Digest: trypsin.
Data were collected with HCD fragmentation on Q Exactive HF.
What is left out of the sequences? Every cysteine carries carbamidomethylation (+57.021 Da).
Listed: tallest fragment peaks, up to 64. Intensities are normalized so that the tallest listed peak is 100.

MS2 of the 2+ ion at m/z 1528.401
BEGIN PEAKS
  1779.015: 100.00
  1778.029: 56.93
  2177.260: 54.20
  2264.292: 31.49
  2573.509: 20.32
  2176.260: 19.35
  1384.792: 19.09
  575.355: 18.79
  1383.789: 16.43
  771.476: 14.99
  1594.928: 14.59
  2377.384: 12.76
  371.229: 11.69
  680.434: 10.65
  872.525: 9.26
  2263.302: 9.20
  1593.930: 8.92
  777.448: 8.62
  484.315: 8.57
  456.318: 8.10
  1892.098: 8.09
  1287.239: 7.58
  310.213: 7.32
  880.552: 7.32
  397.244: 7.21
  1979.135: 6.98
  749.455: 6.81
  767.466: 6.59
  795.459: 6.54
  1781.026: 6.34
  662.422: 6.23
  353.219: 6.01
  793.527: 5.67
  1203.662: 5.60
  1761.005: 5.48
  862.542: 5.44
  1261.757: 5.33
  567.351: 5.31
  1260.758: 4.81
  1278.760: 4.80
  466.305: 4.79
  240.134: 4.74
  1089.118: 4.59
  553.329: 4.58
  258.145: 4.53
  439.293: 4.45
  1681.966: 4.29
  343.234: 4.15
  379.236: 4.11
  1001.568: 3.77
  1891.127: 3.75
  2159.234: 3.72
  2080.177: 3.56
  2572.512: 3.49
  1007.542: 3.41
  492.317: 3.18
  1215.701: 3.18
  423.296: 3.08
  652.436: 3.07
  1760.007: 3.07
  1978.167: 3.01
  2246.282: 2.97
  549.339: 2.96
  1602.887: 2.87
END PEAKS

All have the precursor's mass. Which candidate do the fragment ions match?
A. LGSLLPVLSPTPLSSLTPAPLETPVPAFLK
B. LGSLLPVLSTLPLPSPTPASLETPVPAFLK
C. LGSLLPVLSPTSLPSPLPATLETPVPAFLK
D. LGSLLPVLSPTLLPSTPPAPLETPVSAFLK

Choice C, LGSLLPVLSPTSLPSPLPATLETPVPAFLK.

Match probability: 99%
Interpreted peaks:
1778.03 y17
2176.26 y21
1384.79 y13 isotope
575.36 y5
1383.79 y13
771.48 y7
1594.93 y15 isotope
371.23 b4
680.43 b7
872.53 y8
1593.93 y15
484.32 b5
456.32 a5
310.21 internal LPV
880.55 b9
397.24 internal PVLS
662.42 b7-18
353.22 b4-18
793.53 b8
1761.01 y17-17
862.54 b9-18
1261.76 b13-18 isotope
1260.76 b13-18
1278.76 b13
466.31 b5-18
240.13 b3-18
258.15 b3
343.23 a4
379.24 internal PLPA
1001.57 y9
2159.23 y21-17
1215.70 y11
423.30 internal LLPV
652.44 a7
1760.01 y17-18